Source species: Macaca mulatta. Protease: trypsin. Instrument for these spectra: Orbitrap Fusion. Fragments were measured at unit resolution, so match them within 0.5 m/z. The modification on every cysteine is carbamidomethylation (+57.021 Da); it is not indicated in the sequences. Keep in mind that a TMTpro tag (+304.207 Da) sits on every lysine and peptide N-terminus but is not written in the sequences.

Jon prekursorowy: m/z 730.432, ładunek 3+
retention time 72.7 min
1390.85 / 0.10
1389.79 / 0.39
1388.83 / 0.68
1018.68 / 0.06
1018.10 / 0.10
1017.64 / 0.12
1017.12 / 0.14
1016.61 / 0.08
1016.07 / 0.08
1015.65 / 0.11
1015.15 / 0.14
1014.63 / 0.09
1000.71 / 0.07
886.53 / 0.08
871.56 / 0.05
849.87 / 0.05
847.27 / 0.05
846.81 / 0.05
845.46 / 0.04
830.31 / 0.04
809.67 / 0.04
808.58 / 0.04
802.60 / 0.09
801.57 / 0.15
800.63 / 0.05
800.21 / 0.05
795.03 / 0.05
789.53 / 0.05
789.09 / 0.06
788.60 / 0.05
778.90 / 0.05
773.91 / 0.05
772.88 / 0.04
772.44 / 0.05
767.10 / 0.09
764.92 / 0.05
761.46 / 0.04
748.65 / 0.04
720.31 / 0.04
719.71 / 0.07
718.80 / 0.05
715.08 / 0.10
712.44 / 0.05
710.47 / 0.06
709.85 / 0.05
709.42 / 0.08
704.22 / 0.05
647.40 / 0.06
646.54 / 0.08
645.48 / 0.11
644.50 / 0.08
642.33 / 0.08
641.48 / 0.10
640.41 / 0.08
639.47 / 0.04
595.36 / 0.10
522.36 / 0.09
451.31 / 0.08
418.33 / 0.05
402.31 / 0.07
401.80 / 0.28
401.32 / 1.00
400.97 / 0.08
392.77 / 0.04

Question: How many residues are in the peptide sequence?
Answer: Number of residues: 14.

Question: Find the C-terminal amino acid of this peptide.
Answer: R (arginine).

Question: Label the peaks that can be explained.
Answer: 401.32 (y4^2) | 418.33 (b1) | 595.36 (y8^2) | 644.50 (b3) | 709.42 (y10^2) | 772.44 (b4) | 801.57 (y4) | 802.60 (y4 iso1) | 871.56 (b5) | 886.53 (y13^2) | 1000.71 (b6) | 1388.83 (b10) | 1389.79 (b10 iso1)

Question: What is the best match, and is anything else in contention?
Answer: LLIQVEGSEDPPKR, almost certain, 99%

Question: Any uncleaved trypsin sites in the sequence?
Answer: 1, namely after K13.

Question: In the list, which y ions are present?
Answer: y4, y8, y10 and y13.